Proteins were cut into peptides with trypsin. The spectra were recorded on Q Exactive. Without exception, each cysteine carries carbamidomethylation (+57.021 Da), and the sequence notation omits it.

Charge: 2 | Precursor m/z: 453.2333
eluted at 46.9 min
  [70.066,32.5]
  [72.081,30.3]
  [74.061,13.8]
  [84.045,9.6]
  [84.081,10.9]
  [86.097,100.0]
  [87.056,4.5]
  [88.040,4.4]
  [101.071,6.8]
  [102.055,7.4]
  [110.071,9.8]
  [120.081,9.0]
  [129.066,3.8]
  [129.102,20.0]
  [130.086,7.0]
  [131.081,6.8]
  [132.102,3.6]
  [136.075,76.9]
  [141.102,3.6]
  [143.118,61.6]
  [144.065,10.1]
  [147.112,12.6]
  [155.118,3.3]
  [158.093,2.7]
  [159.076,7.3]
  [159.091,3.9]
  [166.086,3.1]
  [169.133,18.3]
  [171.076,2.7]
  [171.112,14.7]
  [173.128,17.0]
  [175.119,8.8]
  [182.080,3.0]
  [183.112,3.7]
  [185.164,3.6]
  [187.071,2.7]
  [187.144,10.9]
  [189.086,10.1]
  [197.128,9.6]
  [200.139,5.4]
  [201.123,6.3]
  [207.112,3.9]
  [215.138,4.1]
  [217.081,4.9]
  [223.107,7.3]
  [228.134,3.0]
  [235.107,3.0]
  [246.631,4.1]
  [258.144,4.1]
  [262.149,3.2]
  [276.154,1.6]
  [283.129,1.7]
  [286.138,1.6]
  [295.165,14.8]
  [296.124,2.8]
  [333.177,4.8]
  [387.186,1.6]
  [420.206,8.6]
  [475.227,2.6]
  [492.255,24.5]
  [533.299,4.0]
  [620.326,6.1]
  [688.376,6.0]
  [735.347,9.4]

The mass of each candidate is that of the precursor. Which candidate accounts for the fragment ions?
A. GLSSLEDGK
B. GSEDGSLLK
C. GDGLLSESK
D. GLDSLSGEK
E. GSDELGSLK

Result: D, GLDSLSGEK. How many b and y ions match? 4 for A, 1 for B, 1 for C, 9 for D and 1 for E.

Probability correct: 0.99
Fragment ions:
84.05: immonium E-18
84.08: immonium K-17
86.10: immonium L/I
88.04: immonium D
102.06: immonium E
129.10: y1-18
130.09: y1-17
143.12: a2
147.11: y1
171.11: b2
258.14: a3
276.15: y2
286.14: b3
333.18: y3
387.19: internal-LSGE
420.21: y4
533.30: y5
620.33: y6
735.35: y7